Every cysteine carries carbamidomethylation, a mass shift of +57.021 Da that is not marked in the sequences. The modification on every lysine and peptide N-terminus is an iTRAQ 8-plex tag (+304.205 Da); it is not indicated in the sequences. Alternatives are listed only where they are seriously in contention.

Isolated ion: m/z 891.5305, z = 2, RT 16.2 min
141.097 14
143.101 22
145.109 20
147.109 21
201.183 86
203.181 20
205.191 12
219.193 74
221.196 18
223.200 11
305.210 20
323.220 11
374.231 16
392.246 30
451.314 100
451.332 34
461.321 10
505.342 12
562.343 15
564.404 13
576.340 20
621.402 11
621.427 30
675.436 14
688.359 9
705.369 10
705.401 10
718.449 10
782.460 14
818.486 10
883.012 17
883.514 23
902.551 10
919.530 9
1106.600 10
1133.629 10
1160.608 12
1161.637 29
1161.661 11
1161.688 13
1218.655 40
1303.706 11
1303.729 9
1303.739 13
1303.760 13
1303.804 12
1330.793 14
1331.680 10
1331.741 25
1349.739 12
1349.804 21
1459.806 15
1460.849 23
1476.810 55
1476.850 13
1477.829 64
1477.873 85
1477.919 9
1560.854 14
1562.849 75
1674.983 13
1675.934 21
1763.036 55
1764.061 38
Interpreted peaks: 451.314 = y1, 1218.655 = b8, 621.427 = y3, 1161.637 = b7, 1331.741 = b9, 883.514 = parent-NH3^2+ M+1, 305.210 = whole tag, 576.340 = b2, 883.012 = parent-NH3^2+, 1303.739 = y9-H2O, 1303.760 = a9, 564.404 = y2, 461.321 = b1, 919.530 = b5, 688.359 = b3-NH3
Assignment: RDELTLEGIK (confident)
Chemical formula: C64[13C]14H136N20[15N]2O24 | Calculated monoisotopic mass: 1781.0508 Da | Precursor mass error: -2.5 ppm | Matched intensity: 25% | Backbone bonds with an ion: 6 of 9 | Observed mass: 1781.046 Da | Order not shown by the fragments: E3-T5, L6-E7

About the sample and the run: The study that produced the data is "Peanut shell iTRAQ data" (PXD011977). Sample origin: Arachis hypogaea. Conditions of this sample: run type: fraction series; material: shell; extract: high-pH reversed-phase peptide fraction; itraq channels: mixed treatment conditions. The digest was prepared with trypsin. Mass spectrometer: TripleTOF 5600.